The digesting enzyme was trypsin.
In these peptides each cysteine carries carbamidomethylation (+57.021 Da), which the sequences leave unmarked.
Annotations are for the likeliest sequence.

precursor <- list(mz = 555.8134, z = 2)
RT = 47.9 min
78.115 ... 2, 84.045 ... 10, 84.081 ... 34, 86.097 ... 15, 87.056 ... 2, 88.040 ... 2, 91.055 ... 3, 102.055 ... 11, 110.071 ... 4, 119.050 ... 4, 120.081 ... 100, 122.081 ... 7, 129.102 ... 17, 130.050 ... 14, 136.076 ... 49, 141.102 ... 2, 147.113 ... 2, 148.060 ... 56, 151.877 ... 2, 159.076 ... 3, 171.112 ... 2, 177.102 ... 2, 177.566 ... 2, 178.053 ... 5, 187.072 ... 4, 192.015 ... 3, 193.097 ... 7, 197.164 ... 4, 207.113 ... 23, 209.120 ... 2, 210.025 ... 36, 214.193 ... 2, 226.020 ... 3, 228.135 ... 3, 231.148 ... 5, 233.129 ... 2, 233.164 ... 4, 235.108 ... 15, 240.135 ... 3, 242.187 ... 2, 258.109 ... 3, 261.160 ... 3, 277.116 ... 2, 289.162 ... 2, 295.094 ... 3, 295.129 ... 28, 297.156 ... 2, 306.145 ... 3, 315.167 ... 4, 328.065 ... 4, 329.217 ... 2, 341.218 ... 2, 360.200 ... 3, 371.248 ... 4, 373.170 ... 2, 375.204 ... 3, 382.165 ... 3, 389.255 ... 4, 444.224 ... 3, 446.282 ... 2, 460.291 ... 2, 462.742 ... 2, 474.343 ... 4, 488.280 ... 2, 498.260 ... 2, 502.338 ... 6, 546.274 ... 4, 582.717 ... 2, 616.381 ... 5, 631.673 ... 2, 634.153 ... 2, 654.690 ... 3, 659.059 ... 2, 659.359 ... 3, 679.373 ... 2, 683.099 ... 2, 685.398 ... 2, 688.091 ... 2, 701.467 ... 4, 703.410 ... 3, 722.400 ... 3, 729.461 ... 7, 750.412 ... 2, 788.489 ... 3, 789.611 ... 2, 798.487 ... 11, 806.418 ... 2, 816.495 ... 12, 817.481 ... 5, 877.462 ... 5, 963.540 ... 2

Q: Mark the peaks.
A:
  84.05 immonium E-H2O
  84.08 immonium K-NH3
  86.10 immonium L/I
  102.06 immonium E
  120.08 immonium F
  130.05 y1-H2O+
  148.06 y1+
  171.11 int(IG)
  207.11 int(SF-CO)
  214.19 a2+
  228.14 int(IGG)
  233.16 int(LF-CO)
  235.11 int(SF)
  242.19 b2+
  261.16 int(LF)
  277.12 y2-H2O+
  295.13 y2+
  315.17 int(GGLS)
  341.22 int(IGGL)
  371.25 b3-H2O+
  375.20 int(FIGG)
  382.17 y3+
  389.26 b3+
  474.34 a4+
  502.34 b4+
  616.38 b6+
  701.47 a7+
  729.46 b7+
  798.49 b8-H2O+
  816.50 b8+

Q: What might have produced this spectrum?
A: KLFIGGLSFE
Match confidence: near certain, 99%

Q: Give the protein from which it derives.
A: Heterogeneous nuclear ribonucleoprotein A1 (HNRNPA1, P09651), residues 15 to 24; the same sequence is also encoded elsewhere (other genes: 4).

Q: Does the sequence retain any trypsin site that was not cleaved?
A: Number missed: 1, directly after K1.

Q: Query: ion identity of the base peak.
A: What appears at m/z 120.081 is immonium F, namely the immonium ion of phenylalanine.